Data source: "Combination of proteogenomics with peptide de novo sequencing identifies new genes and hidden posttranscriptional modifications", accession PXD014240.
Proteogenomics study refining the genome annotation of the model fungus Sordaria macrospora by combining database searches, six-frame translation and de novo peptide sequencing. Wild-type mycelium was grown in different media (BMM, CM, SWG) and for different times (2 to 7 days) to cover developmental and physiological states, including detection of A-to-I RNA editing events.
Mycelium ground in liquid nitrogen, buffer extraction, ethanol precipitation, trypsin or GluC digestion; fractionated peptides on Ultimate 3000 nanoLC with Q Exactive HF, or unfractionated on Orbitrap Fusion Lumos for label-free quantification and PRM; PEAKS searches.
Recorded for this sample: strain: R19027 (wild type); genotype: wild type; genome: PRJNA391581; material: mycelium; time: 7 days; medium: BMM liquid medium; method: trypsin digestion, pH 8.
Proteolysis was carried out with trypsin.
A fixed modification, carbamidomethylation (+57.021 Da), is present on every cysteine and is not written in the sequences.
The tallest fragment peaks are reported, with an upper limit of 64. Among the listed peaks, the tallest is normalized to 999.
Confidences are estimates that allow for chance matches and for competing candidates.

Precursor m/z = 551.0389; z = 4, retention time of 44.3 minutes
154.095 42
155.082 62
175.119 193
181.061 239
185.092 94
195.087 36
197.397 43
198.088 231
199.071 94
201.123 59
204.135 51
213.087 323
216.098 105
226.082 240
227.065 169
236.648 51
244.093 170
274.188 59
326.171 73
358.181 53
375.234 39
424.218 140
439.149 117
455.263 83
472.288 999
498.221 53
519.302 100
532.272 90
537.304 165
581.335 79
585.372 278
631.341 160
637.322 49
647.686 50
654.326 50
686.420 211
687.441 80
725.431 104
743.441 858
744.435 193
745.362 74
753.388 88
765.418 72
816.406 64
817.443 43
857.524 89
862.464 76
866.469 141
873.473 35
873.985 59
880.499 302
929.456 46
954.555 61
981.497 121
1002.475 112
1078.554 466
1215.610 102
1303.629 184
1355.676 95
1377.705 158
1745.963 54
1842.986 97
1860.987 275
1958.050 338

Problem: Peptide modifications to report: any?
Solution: Modifications to report: none.

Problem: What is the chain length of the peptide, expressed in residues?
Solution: The peptide has 20 residues.

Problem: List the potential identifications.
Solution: QDPDLVRPPSTDHGTLPSLR
Estimated probability: 0.99

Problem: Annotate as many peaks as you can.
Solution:
- y1, 175.119
- internal PS, 185.092
- internal HG, 195.087
- internal SL, 201.123
- internal DP, 213.087
- a2, 216.098
- b2-18, 226.082
- b2-17, 227.065
- y4(2+), 236.648
- b2, 244.093
- internal PDL, 326.171
- y3, 375.234
- b4-17, 439.149
- y4-17, 455.263
- y4, 472.288
- internal PPSTD, 498.221
- y5, 585.372
- y6, 686.420
- y7-18, 725.431
- y7, 743.441
- y8, 880.499
- y10-18, 1078.554
- b12-18, 1303.629
- y13, 1377.705
- y16, 1745.963
- y17-18, 1842.986
- y17, 1860.987
- y18, 1958.050

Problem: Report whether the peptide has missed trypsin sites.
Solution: No site was missed.

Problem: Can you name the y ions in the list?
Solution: y1, y3, y4, y5, y6, y7, y8, y13, y16, y17 and y18.